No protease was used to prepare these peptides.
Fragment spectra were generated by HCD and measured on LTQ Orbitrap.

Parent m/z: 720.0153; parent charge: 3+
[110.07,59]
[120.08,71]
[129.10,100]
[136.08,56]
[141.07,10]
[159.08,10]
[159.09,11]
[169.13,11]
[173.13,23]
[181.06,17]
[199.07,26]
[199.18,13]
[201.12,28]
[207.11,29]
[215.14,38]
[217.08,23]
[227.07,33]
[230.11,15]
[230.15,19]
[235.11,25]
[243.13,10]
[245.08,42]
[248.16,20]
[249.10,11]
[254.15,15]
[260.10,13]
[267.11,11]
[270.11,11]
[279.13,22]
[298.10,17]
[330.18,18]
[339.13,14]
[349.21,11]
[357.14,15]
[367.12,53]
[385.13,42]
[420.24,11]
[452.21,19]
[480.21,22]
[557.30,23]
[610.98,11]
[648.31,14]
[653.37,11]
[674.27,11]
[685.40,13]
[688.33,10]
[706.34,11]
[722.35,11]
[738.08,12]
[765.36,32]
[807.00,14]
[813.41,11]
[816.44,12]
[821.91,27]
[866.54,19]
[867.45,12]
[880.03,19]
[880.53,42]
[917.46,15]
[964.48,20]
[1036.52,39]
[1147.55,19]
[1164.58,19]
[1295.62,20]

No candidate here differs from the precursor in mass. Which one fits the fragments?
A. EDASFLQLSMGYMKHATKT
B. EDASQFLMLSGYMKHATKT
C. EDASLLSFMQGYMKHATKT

Option: C; peptide: EDASLLSFMQGYMKHATKT.

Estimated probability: 0.99
Explained peaks:
m/z 120.08: imm(F)
m/z 110.07: imm(H)
m/z 136.08: imm(Y)
m/z 245.08: b2
m/z 385.13: b4-18
m/z 1036.52: y9
m/z 227.07: b2-18
m/z 765.36: y13^2
m/z 207.11: int. SF-28
m/z 201.12: int. SL
m/z 821.91: y14^2
m/z 235.11: int. SF
m/z 217.08: a2
m/z 557.30: y5
m/z 173.13: int. SL-28
m/z 1295.62: y11
m/z 248.16: y2
m/z 1164.58: y10
m/z 230.15: y2-18
m/z 1147.55: y10-17
m/z 298.10: b3-18
m/z 648.31: y11^2
m/z 260.10: int. MQ
m/z 685.40: y6
m/z 816.44: y7
m/z 420.24: y4
m/z 349.21: y3
m/z 159.08: int. AS
m/z 141.07: int. AS-18